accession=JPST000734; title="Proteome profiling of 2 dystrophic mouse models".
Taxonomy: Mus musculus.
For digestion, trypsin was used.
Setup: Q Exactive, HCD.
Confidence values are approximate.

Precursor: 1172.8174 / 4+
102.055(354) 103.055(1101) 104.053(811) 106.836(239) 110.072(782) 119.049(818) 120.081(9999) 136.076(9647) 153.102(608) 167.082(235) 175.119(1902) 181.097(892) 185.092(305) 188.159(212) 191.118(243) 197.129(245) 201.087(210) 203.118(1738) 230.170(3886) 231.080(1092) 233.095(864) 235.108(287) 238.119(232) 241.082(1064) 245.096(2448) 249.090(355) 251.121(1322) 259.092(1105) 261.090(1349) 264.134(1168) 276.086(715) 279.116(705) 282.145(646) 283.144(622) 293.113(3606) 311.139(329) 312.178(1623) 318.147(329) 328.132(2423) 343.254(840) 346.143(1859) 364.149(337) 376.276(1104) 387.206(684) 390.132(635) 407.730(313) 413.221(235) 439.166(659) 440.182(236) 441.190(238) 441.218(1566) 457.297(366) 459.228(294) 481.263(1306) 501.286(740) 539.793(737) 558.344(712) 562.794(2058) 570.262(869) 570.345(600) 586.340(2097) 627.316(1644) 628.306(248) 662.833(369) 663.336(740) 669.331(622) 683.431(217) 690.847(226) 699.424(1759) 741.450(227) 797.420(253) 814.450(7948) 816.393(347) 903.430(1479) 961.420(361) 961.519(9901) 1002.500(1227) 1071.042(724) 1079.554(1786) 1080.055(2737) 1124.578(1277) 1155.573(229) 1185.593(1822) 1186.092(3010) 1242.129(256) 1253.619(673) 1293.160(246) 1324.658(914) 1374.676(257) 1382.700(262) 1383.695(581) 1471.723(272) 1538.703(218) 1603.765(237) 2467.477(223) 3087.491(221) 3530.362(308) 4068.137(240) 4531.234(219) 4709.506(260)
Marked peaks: {"175.119": "y1", "312.178": "y2", "441.218": "y3", "570.262": "y4", "669.331": "y5", "816.393": "y6", "903.430": "y7", "1002.500": "y8", "1079.554": "y16(2+)", "1185.593": "y18(2+)", "1242.129": "y19(2+)", "343.254": "b1", "457.297": "b2", "586.340": "b3", "699.424": "b4", "814.450": "b5", "961.519": "b6", "1124.578": "b7", "1253.619": "b8", "1324.658": "b9", "1471.723": "b10", "1071.042": "y16-17(2+)", "797.420": "b5-17", "558.344": "a3", "201.087": "int(EA)", "231.080": "int(M(ox)T-18)", "233.095": "int(ME-28)", "235.108": "int(SF)", "241.082": "int(EE-18)", "245.096": "int(PM(ox))", "249.090": "int(M(ox)T)", "251.121": "int(FM-28)", "259.092": "int(EE)", "261.090": "int(ME)", "279.116": "int(FM)", "283.144": "int(FY-28)", "293.113": "int(YE)", "311.139": "int(FY)", "328.132": "int(PM(ox)T-18)", "346.143": "int(PM(ox)T)", "364.149": "int(YEA)", "390.132": "int(MEE)", "440.182": "int(FYE)", "459.228": "int(PM(ox)TI)", "570.345": "int(PDK(tmt))", "683.431": "int(IPDK(tmt))", "102.055": "immonium E", "104.053": "immonium M", "110.072": "immonium H", "120.081": "immonium F", "136.076": "immonium Y", "230.170": "cleaved tag", "1080.055": "y16(2+) M+1", "1186.092": "y18(2+) M+1"}
Peptide: (tmt)-LNEIDFYEAFMEEPM(ox)TIPDK(tmt)PNSEEEIVSFVEEHR, possible, 60%; else (tmt)-LNEIDFYEAFM(ox)EEPMTIPDK(tmt)PNSEEEIVSFVEEHR, possible, 40%
Protein's organism: Mus musculus